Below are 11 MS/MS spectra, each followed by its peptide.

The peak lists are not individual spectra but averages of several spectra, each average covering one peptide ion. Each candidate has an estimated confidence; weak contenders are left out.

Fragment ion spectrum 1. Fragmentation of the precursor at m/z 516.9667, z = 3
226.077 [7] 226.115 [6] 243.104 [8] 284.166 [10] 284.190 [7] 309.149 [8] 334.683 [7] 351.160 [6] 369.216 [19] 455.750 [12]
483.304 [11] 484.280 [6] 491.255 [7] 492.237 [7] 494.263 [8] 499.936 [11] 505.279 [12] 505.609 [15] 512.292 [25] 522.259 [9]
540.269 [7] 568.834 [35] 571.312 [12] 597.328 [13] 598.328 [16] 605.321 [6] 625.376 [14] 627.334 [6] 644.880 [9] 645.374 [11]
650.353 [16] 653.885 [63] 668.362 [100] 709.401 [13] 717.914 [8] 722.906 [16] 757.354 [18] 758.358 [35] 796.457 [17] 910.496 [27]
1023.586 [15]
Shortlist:
1. NQGLLLNKPSTVHK (prob. 0.99)
Modifications: none; Molecular formula: C68H117N21O20; Explained intensity: 66%; Backbone bonds with an ion: 11 of 13
Ions assigned:
226.077 [7] [b2-NH3] 226.115 [6] [none] 243.104 [8] [b2] 284.166 [10] [y2] 284.190 [7] [internal-GLL] 309.149 [8] [none] 334.683 [7] [y6++] 351.160 [6] [none] 369.216 [19] [none] 455.750 [12] [y8++]
483.304 [11] [none] 484.280 [6] [y4] 491.255 [7] [none] 492.237 [7] [none] 494.263 [8] [none] 499.936 [11] [none] 505.279 [12] [none] 505.609 [15] [none] 512.292 [25] [y9++] 522.259 [9] [internal-PSTVH]
540.269 [7] [none] 568.834 [35] [y10++] 571.312 [12] [y5] 597.328 [13] [none] 598.328 [16] [none] 605.321 [6] [none] 625.376 [14] [y11++] 627.334 [6] [none] 644.880 [9] [y12-H2O++] 645.374 [11] [y12-NH3++]
650.353 [16] [y6-H2O] 653.885 [63] [y12++] 668.362 [100] [y6] 709.401 [13] [y13-NH3++] 717.914 [8] [y13++] 722.906 [16] [none] 757.354 [18] [none] 758.358 [35] [none] 796.457 [17] [y7] 910.496 [27] [y8]
1023.586 [15] [y9]

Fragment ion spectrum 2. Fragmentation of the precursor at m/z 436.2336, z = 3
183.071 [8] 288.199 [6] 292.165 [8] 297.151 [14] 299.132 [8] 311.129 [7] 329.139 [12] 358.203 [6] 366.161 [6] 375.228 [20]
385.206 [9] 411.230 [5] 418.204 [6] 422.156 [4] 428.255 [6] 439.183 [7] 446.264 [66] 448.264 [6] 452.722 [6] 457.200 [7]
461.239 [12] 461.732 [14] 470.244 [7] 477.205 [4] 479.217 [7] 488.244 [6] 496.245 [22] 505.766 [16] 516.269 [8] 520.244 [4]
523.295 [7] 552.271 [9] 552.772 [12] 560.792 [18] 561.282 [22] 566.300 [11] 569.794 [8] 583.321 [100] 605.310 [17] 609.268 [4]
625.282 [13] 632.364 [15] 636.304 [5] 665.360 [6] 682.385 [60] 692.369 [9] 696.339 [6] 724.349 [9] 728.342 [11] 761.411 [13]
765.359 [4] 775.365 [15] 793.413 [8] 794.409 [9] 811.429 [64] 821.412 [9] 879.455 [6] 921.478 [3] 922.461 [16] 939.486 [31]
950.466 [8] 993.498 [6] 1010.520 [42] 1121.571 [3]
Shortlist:
1. PAQAQEVHASLR (prob. 0.99)
Modifications: none; Molecular formula: C55H91N19O18; Explained intensity: 75%; Backbone bonds with an ion: 10 of 11
Ions assigned:
183.071 [8] [none] 288.199 [6] [y2] 292.165 [8] [y5++] 297.151 [14] [b3] 299.132 [8] [none] 311.129 [7] [internal-AQE-H2O] 329.139 [12] [internal-AQE] 358.203 [6] [y3-NH3] 366.161 [6] [none] 375.228 [20] [y3]
385.206 [9] [none] 411.230 [5] [none] 418.204 [6] [none] 422.156 [4] [none] 428.255 [6] [y4-H2O] 439.183 [7] [none] 446.264 [66] [y4] 448.264 [6] [none] 452.722 [6] [none] 457.200 [7] [internal-QAQE]
461.239 [12] [y8-H2O++] 461.732 [14] [y8-NH3++] 470.244 [7] [y8++] 477.205 [4] [none] 479.217 [7] [b5-NH3] 488.244 [6] [none] 496.245 [22] [b5] 505.766 [16] [y9++] 516.269 [8] [none] 520.244 [4] [none]
523.295 [7] [none] 552.271 [9] [none] 552.772 [12] [none] 560.792 [18] [y10-H2O++] 561.282 [22] [y10-NH3++] 566.300 [11] [y5-NH3] 569.794 [8] [y10++] 583.321 [100] [y5] 605.310 [17] [y11++] 609.268 [4] [none]
625.282 [13] [b6] 632.364 [15] [none] 636.304 [5] [none] 665.360 [6] [y6-NH3] 682.385 [60] [y6] 692.369 [9] [none] 696.339 [6] [none] 724.349 [9] [b7] 728.342 [11] [none] 761.411 [13] [none]
765.359 [4] [none] 775.365 [15] [none] 793.413 [8] [y7-H2O] 794.409 [9] [y7-NH3] 811.429 [64] [y7] 821.412 [9] [none] 879.455 [6] [none] 921.478 [3] [y8-H2O] 922.461 [16] [y8-NH3] 939.486 [31] [y8]
950.466 [8] [none] 993.498 [6] [y9-NH3] 1010.520 [42] [y9] 1121.571 [3] [none]

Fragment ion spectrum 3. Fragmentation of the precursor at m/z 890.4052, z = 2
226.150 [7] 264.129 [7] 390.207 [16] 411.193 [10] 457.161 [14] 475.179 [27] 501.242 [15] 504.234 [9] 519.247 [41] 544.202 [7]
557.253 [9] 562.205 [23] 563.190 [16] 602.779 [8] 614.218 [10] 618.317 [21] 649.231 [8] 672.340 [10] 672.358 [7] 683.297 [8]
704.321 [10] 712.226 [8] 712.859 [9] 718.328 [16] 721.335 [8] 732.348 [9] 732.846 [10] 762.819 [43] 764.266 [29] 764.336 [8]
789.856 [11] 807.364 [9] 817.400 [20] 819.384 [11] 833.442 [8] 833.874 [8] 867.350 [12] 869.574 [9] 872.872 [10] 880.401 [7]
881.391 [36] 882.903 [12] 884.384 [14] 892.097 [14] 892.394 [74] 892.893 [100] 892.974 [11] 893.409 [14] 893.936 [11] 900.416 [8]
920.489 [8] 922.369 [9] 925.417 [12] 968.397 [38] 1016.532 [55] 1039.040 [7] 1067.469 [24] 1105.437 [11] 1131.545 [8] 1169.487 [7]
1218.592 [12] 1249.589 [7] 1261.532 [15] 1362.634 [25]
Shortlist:
1. NSDTGSSDPSTLVEWGK (prob. 0.99)
Modifications: none; Molecular formula: C74H114N20O31; Explained intensity: 36%; Backbone bonds with an ion: 10 of 16
Ions assigned:
226.150 [7] [none] 264.129 [7] [none] 390.207 [16] [y3] 411.193 [10] [none] 457.161 [14] [b5-H2O] 475.179 [27] [b5] 501.242 [15] [y4-H2O] 504.234 [9] [none] 519.247 [41] [y4] 544.202 [7] [b6-H2O]
557.253 [9] [none] 562.205 [23] [b6] 563.190 [16] [none] 602.779 [8] [none] 614.218 [10] [none] 618.317 [21] [y5] 649.231 [8] [b7] 672.340 [10] [none] 672.358 [7] [none] 683.297 [8] [none]
704.321 [10] [none] 712.226 [8] [none] 712.859 [9] [none] 718.328 [16] [none] 721.335 [8] [none] 732.348 [9] [y14++] 732.846 [10] [y14++ 13C] 762.819 [43] [none] 764.266 [29] [b8] 764.336 [8] [none]
789.856 [11] [y15++] 807.364 [9] [none] 817.400 [20] [none] 819.384 [11] [none] 833.442 [8] [none] 833.874 [8] [none] 867.350 [12] [none] 869.574 [9] [none] 872.872 [10] [none] 880.401 [7] [none]
881.391 [36] [parent-H2O++] 882.903 [12] [none] 884.384 [14] [none] 892.097 [14] [none] 892.394 [74] [none] 892.893 [100] [none] 892.974 [11] [none] 893.409 [14] [none] 893.936 [11] [none] 900.416 [8] [none]
920.489 [8] [none] 922.369 [9] [none] 925.417 [12] [none] 968.397 [38] [none] 1016.532 [55] [y9] 1039.040 [7] [none] 1067.469 [24] [none] 1105.437 [11] [none] 1131.545 [8] [y10] 1169.487 [7] [none]
1218.592 [12] [y11] 1249.589 [7] [none] 1261.532 [15] [b13] 1362.634 [25] [y13]

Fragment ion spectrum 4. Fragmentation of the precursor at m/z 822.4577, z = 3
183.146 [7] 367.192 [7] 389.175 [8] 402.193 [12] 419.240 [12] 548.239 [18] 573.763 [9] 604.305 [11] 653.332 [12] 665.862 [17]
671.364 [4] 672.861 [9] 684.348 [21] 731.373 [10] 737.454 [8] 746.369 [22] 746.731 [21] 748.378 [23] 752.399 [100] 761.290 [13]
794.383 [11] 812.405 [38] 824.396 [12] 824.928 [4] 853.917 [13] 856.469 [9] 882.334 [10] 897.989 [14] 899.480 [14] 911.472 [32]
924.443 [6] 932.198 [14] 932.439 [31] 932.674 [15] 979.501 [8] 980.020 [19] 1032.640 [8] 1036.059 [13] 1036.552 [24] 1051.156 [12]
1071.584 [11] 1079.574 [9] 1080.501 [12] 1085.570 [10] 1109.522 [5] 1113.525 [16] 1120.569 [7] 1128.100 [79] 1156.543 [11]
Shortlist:
1. PIPSIYSTVLQELLVQQHLMR (prob. 0.99)
Modifications: none; Molecular formula: C112H185N29O31S; Explained intensity: 46%; Backbone bonds with an ion: 10 of 20
Ions assigned:
183.146 [7] [a2] 367.192 [7] [none] 389.175 [8] [none] 402.193 [12] [none] 419.240 [12] [y3] 548.239 [18] [none] 573.763 [9] [none] 604.305 [11] [none] 653.332 [12] [none] 665.862 [17] [none]
671.364 [4] [b6] 672.861 [9] [none] 684.348 [21] [y5] 731.373 [10] [none] 737.454 [8] [none] 746.369 [22] [none] 746.731 [21] [none] 748.378 [23] [none] 752.399 [100] [y19+++] 761.290 [13] [none]
794.383 [11] [none] 812.405 [38] [y6] 824.396 [12] [none] 824.928 [4] [none] 853.917 [13] [none] 856.469 [9] [none] 882.334 [10] [none] 897.989 [14] [y15++] 899.480 [14] [none] 911.472 [32] [y7]
924.443 [6] [none] 932.198 [14] [none] 932.439 [31] [none] 932.674 [15] [none] 979.501 [8] [y16++] 980.020 [19] [none] 1032.640 [8] [none] 1036.059 [13] [y17++] 1036.552 [24] [y17++ 13C] 1051.156 [12] [none]
1071.584 [11] [b10] 1079.574 [9] [y18++] 1080.501 [12] [none] 1085.570 [10] [none] 1109.522 [5] [none] 1113.525 [16] [none] 1120.569 [7] [none] 1128.100 [79] [y19++] 1156.543 [11] [none]

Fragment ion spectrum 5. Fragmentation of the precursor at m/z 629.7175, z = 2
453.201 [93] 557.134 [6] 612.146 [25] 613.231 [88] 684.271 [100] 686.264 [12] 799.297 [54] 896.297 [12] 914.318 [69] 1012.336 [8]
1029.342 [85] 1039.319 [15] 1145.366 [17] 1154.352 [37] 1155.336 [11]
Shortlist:
1. NDDDDAC[Carbamidomethyl]YDR (prob. 0.99)
Modifications: carbamidomethylation on C7; Molecular formula: C47H67N15O24S; Explained intensity: 80%; Backbone bonds with an ion: 6 of 9
Ions assigned:
453.201 [93] [y3] 557.134 [6] [b5-H2O] 612.146 [25] [none] 613.231 [88] [y4] 684.271 [100] [y5] 686.264 [12] [none] 799.297 [54] [y6] 896.297 [12] [y7-H2O] 914.318 [69] [y7] 1012.336 [8] [none]
1029.342 [85] [y8] 1039.319 [15] [none] 1145.366 [17] [none] 1154.352 [37] [none] 1155.336 [11] [none]

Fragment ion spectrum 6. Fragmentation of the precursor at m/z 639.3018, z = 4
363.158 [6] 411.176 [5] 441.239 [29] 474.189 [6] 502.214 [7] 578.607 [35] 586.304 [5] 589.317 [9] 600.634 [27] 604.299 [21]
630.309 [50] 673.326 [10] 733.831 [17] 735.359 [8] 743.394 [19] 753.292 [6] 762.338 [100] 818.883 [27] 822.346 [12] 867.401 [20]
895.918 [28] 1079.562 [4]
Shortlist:
1. LQQAYC[Carbamidomethyl]GPIGYEYMHIPDRDK (prob. 0.90)
Modifications: carbamidomethylation on C6; Molecular formula: C113H168N30O34S2; Explained intensity: 78%; Backbone bonds with an ion: 9 of 20
Ions assigned:
363.158 [6] [internal-QAY] 411.176 [5] [none] 441.239 [29] [b4] 474.189 [6] [none] 502.214 [7] [none] 578.607 [35] [y14+++] 586.304 [5] [none] 589.317 [9] [none] 600.634 [27] [none] 604.299 [21] [b5]
630.309 [50] [y5] 673.326 [10] [none] 733.831 [17] [y11++] 735.359 [8] [none] 743.394 [19] [y6] 753.292 [6] [none] 762.338 [100] [y12++] 818.883 [27] [y13++] 822.346 [12] [none] 867.401 [20] [y14++]
895.918 [28] [y15++] 1079.562 [4] [none]

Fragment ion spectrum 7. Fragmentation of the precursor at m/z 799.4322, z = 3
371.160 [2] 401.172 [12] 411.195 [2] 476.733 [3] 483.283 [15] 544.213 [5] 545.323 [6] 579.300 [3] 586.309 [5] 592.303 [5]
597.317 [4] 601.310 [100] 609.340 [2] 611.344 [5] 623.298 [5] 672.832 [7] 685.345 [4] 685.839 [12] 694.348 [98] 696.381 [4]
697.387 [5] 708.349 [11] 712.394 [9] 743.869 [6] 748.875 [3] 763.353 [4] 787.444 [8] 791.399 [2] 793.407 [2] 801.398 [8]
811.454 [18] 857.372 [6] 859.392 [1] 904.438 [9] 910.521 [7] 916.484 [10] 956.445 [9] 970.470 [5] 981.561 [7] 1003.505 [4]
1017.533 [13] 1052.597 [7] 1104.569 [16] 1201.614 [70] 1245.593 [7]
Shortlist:
1. LLGASGSPESAFQVAAVVTQPPAAK (prob. 0.90)
Modifications: none; Molecular formula: C107H174N28O34; Explained intensity: 16%; Backbone bonds with an ion: 10 of 24
Ions assigned:
371.160 [2] [none] 401.172 [12] [none] 411.195 [2] [none] 476.733 [3] [none] 483.283 [15] [y5] 544.213 [5] [none] 545.323 [6] [none] 579.300 [3] [none] 586.309 [5] [b7] 592.303 [5] [none]
597.317 [4] [none] 601.310 [100] [none] 609.340 [2] [none] 611.344 [5] [y6] 623.298 [5] [none] 672.832 [7] [none] 685.345 [4] [none] 685.839 [12] [none] 694.348 [98] [none] 696.381 [4] [none]
697.387 [5] [none] 708.349 [11] [none] 712.394 [9] [y7] 743.869 [6] [none] 748.875 [3] [none] 763.353 [4] [none] 787.444 [8] [none] 791.399 [2] [none] 793.407 [2] [parent-H2O+++] 801.398 [8] [none]
811.454 [18] [y8] 857.372 [6] [none] 859.392 [1] [none] 904.438 [9] [none] 910.521 [7] [y9] 916.484 [10] [none] 956.445 [9] [none] 970.470 [5] [b11] 981.561 [7] [y10] 1003.505 [4] [none]
1017.533 [13] [none] 1052.597 [7] [y11] 1104.569 [16] [none] 1201.614 [70] [none] 1245.593 [7] [b13]

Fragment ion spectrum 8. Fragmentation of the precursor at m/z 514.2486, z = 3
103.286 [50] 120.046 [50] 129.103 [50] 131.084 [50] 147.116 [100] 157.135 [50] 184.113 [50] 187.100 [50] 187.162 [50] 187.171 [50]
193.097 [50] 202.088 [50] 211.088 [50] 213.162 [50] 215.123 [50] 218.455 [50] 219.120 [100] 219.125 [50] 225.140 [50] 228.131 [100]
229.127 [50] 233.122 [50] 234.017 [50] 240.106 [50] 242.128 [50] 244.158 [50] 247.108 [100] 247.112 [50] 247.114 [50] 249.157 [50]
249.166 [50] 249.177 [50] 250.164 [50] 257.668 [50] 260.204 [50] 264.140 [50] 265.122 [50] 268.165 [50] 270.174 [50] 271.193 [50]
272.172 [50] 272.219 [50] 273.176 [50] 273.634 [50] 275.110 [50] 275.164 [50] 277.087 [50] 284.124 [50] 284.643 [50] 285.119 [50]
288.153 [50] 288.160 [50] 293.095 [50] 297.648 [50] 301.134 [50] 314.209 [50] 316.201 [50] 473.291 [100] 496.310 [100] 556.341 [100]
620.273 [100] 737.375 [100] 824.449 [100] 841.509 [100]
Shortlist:
1. M[Oxidation]VQSTGPSNAEYLK (prob. 0.90)
Modifications: oxidation on M1; Molecular formula: C65H105N17O24S; Explained intensity: 16%; Backbone bonds with an ion: 5 of 13
Ions assigned:
103.286 [50] [none] 120.046 [50] [a1] 129.103 [50] [y1-H2O] 131.084 [50] [none] 147.116 [100] [y1] 157.135 [50] [none] 184.113 [50] [none] 187.100 [50] [none] 187.162 [50] [none] 187.171 [50] [none]
193.097 [50] [none] 202.088 [50] [none] 211.088 [50] [none] 213.162 [50] [none] 215.123 [50] [none] 218.455 [50] [none] 219.120 [100] [a2] 219.125 [50] [none] 225.140 [50] [none] 228.131 [100] [none]
229.127 [50] [none] 233.122 [50] [none] 234.017 [50] [none] 240.106 [50] [none] 242.128 [50] [none] 244.158 [50] [none] 247.108 [100] [none] 247.112 [50] [b2] 247.114 [50] [none] 249.157 [50] [none]
249.166 [50] [none] 249.177 [50] [none] 250.164 [50] [none] 257.668 [50] [none] 260.204 [50] [y2] 264.140 [50] [none] 265.122 [50] [none] 268.165 [50] [none] 270.174 [50] [none] 271.193 [50] [none]
272.172 [50] [none] 272.219 [50] [none] 273.176 [50] [none] 273.634 [50] [none] 275.110 [50] [none] 275.164 [50] [none] 277.087 [50] [none] 284.124 [50] [none] 284.643 [50] [none] 285.119 [50] [none]
288.153 [50] [none] 288.160 [50] [none] 293.095 [50] [none] 297.648 [50] [none] 301.134 [50] [none] 314.209 [50] [none] 316.201 [50] [none] 473.291 [100] [none] 496.310 [100] [none] 556.341 [100] [none]
620.273 [100] [b6] 737.375 [100] [y6] 824.449 [100] [none] 841.509 [100] [none]

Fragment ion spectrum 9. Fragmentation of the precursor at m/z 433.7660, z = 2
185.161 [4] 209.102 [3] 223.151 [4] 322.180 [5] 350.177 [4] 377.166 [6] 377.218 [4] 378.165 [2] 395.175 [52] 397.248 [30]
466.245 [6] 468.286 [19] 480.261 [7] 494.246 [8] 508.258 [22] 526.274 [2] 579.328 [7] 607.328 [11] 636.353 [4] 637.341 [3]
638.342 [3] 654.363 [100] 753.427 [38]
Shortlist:
1. LVWAHIK (prob. 0.99)
Modifications: none; Molecular formula: C43H67N11O8; Explained intensity: 89%; Backbone bonds with an ion: 5 of 6
Ions assigned:
185.161 [4] [a2] 209.102 [3] [internal-AH] 223.151 [4] [none] 322.180 [5] [internal-AHI] 350.177 [4] [none] 377.166 [6] [none] 377.218 [4] [y6++] 378.165 [2] [none] 395.175 [52] [internal-WAH] 397.248 [30] [y3]
466.245 [6] [none] 468.286 [19] [y4] 480.261 [7] [none] 494.246 [8] [internal-VWAH] 508.258 [22] [internal-WAHI] 526.274 [2] [none] 579.328 [7] [a5] 607.328 [11] [b5] 636.353 [4] [none] 637.341 [3] [y5-NH3]
638.342 [3] [none] 654.363 [100] [y5] 753.427 [38] [y6]

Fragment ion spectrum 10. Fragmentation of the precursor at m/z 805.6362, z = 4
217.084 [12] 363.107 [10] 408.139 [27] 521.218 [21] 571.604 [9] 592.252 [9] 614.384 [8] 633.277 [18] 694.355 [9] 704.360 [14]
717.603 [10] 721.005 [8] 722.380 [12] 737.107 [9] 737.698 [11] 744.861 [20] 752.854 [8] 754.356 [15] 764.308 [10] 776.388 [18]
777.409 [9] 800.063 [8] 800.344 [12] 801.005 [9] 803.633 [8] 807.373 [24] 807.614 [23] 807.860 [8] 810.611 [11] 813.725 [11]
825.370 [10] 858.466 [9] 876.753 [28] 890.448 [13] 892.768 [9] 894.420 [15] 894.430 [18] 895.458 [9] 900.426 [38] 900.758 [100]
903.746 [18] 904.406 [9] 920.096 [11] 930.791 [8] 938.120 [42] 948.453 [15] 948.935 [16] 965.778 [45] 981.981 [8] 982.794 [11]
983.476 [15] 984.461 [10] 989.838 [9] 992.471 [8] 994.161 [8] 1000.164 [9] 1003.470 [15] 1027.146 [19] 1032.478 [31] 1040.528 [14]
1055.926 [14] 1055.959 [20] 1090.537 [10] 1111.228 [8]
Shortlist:
1. N[Deamidated]EYLAGDEFTLADLSHLPNSHYIVNTER (prob. 0.90)
Modifications: deamidation on N1; Molecular formula: C142H211N37O49; Explained intensity: 34%; Backbone bonds with an ion: 9 of 27
Ions assigned:
217.084 [12] [none] 363.107 [10] [none] 408.139 [27] [b3] 521.218 [21] [b4] 571.604 [9] [none] 592.252 [9] [b5] 614.384 [8] [none] 633.277 [18] [none] 694.355 [9] [none] 704.360 [14] [none]
717.603 [10] [none] 721.005 [8] [none] 722.380 [12] [none] 737.107 [9] [none] 737.698 [11] [none] 744.861 [20] [none] 752.854 [8] [none] 754.356 [15] [none] 764.308 [10] [b7] 776.388 [18] [y20+++]
777.409 [9] [none] 800.063 [8] [none] 800.344 [12] [none] 801.005 [9] [none] 803.633 [8] [none] 807.373 [24] [none] 807.614 [23] [none] 807.860 [8] [none] 810.611 [11] [none] 813.725 [11] [none]
825.370 [10] [none] 858.466 [9] [none] 876.753 [28] [y23+++] 890.448 [13] [y15++] 892.768 [9] [none] 894.420 [15] [none] 894.430 [18] [none] 895.458 [9] [none] 900.426 [38] [y24+++] 900.758 [100] [y24+++ 13C]
903.746 [18] [none] 904.406 [9] [none] 920.096 [11] [none] 930.791 [8] [none] 938.120 [42] [y25+++] 948.453 [15] [none] 948.935 [16] [none] 965.778 [45] [none] 981.981 [8] [none] 982.794 [11] [none]
983.476 [15] [y17++] 984.461 [10] [none] 989.838 [9] [none] 992.471 [8] [y26+++] 994.161 [8] [none] 1000.164 [9] [none] 1003.470 [15] [none] 1027.146 [19] [none] 1032.478 [31] [none] 1040.528 [14] [none]
1055.926 [14] [none] 1055.959 [20] [none] 1090.537 [10] [y19++] 1111.228 [8] [none]

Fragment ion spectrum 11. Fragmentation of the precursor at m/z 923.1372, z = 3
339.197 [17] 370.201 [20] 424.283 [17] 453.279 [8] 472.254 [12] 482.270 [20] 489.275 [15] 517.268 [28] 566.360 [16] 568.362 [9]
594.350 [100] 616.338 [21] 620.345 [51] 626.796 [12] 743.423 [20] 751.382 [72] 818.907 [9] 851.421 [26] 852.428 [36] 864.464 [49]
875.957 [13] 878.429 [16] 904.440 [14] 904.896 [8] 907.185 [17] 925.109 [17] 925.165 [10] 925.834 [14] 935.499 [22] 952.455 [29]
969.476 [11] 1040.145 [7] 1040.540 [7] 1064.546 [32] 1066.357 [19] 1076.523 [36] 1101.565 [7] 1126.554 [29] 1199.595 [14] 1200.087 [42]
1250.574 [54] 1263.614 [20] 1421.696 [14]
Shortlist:
1. LQQFVTDGELSKEEVEALMAFQVR (prob. 0.90)
Modifications: none; Molecular formula: C122H195N31O40S; Explained intensity: 46%; Backbone bonds with an ion: 11 of 23
Ions assigned:
339.197 [17] [none] 370.201 [20] [b3] 424.283 [17] [none] 453.279 [8] [none] 472.254 [12] [none] 482.270 [20] [none] 489.275 [15] [a4] 517.268 [28] [b4] 566.360 [16] [none] 568.362 [9] [none]
594.350 [100] [none] 616.338 [21] [b5] 620.345 [51] [y5] 626.796 [12] [none] 743.423 [20] [none] 751.382 [72] [y6] 818.907 [9] [y14++] 851.421 [26] [none] 852.428 [36] [b15++] 864.464 [49] [y7]
875.957 [13] [none] 878.429 [16] [none] 904.440 [14] [none] 904.896 [8] [none] 907.185 [17] [none] 925.109 [17] [none] 925.165 [10] [none] 925.834 [14] [none] 935.499 [22] [y8] 952.455 [29] [b17++]
969.476 [11] [none] 1040.145 [7] [none] 1040.540 [7] [none] 1064.546 [32] [y9] 1066.357 [19] [none] 1076.523 [36] [y19++] 1101.565 [7] [none] 1126.554 [29] [none] 1199.595 [14] [y21++] 1200.087 [42] [none]
1250.574 [54] [none] 1263.614 [20] [y22++] 1421.696 [14] [y12]

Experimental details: The material is from Zea mays. Note that fragmentation was by CID.